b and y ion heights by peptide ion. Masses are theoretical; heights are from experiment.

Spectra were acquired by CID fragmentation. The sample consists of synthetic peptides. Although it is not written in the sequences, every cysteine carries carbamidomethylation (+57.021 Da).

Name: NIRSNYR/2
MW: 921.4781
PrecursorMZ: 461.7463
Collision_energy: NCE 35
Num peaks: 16
175.119 404 y1
228.134 163 b2
236.137 4 b4^2
270.132 12 y4^2
293.159 9 b5^2
338.182 146 y2
348.183 161 y5^2
374.690 28 b6^2
384.235 330 b3
404.725 250 y6^2
471.267 53 b4
539.257 999 y4
585.310 370 b5
695.358 49 y5
748.374 735 b6
808.442 6 y6

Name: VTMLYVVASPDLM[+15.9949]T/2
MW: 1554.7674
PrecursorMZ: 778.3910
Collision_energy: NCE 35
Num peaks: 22
267.101 15 y2
332.164 5 b3
380.185 17 y3
445.248 24 b4
495.212 9 y4
592.265 346 y5
608.311 111 b5
679.297 919 y6
707.380 742 b6
750.334 598 y7
806.448 308 b7
849.402 999 y8
877.485 629 b8
948.471 116 y9
964.517 215 b9
1061.570 28 b10
1111.534 46 y10
1176.597 22 b11
1224.618 8 y11
1289.681 37 b12
1355.659 1 y12
1436.716 5 b13

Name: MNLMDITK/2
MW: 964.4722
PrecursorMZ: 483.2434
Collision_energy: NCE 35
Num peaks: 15
147.113 20 y1
246.091 490 b2
248.160 60 y2
304.160 2 y5^2
359.175 260 b3
361.245 133 y3
417.723 20 y7^2
476.271 257 y4
490.215 7 b4
605.242 59 b5
607.312 592 y5
718.326 27 b6
720.396 999 y6
819.374 32 b7
834.439 461 y7

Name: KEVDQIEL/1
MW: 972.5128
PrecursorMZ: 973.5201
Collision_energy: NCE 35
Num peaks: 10
357.213 98 b3
374.229 9 y3
472.240 295 b4
502.287 31 y4
600.299 116 b5
617.314 12 y5
713.383 999 b6
716.383 28 y6
842.425 809 b7
845.425 22 y7

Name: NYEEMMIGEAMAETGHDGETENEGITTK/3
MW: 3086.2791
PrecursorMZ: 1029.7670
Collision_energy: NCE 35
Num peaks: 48
349.208 63 y3
407.156 157 b3
446.225 6 y8^2
462.292 10 y4
496.748 10 y9^2
519.314 127 y5
536.199 158 b4
561.270 2 y10^2
647.294 1 y12^2
648.356 26 y6
667.239 200 b5
715.823 70 y13^2
744.334 115 y14^2
762.399 86 y7
798.280 493 b6
859.379 344 y16^2
891.442 50 y8
894.898 866 y17^2
897.860 40 b16^2
911.364 742 b7
960.418 450 y18^2
968.385 155 b8
992.490 196 y9
995.937 999 y19^2
1048.406 14 b19^2
1060.458 595 y20^2
1097.428 151 b9
1098.930 74 b20^2
1121.532 19 y10
1163.451 39 b21^2
1168.465 197 b10
1178.554 151 y11
1220.472 16 b22^2
1284.994 33 b23^2
1293.580 89 y12
1299.505 121 b11
1313.504 13 b24^2
1370.542 288 b12
1430.639 22 y13
1471.094 21 b27^2
1487.661 34 y14
1499.585 86 b13
1588.708 41 y15
1600.633 42 b14
1657.654 9 b15
1717.751 13 y16
1919.829 6 y18
1990.866 4 y19

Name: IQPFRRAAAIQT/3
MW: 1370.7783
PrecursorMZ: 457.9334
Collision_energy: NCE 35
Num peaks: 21
242.150 113 b2
248.124 14 y2
321.690 1 b5^2
339.203 7 b3
361.208 1 y3
399.740 6 b6^2
435.259 9 b7^2
443.764 8 y8^2
470.777 10 b8^2
486.271 1 b4
503.282 1 y5
506.296 104 b9^2
562.838 539 b10^2
565.825 163 y10^2
574.320 2 y6
626.867 999 b11^2
629.854 4 y11^2
642.372 1 b5
730.421 1 y7
798.473 1 b6
940.548 1 b8

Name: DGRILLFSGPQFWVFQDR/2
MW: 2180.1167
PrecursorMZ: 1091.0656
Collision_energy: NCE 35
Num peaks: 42
329.157 4 b3
418.204 4 y3
442.241 2 b4
480.269 2 b9^2
555.325 8 b5
565.273 14 y4
592.825 2 b11^2
640.315 7 y10^2
664.341 10 y5
666.359 3 b12^2
668.409 14 b6
683.831 5 y11^2
757.365 3 y12^2
759.399 8 b13^2
808.933 4 b14^2
815.477 25 b7
850.421 24 y6
870.449 3 y14^2
882.467 6 b15^2
902.509 15 b8
926.991 10 y15^2
946.496 37 b16^2
959.531 24 b9
997.489 26 y7
1004.010 13 b17^2
1005.041 19 y16^2
1033.552 999 y17^2
1056.584 8 b10
1125.548 3 y8
1184.642 17 b11
1222.600 35 y9
1279.622 48 y10
1331.711 21 b12
1366.654 62 y11
1513.722 57 y12
1517.790 20 b13
1616.858 31 b14
1626.806 32 y13
1739.890 16 y14
1763.927 17 b15
1852.974 20 y15
1891.985 39 b16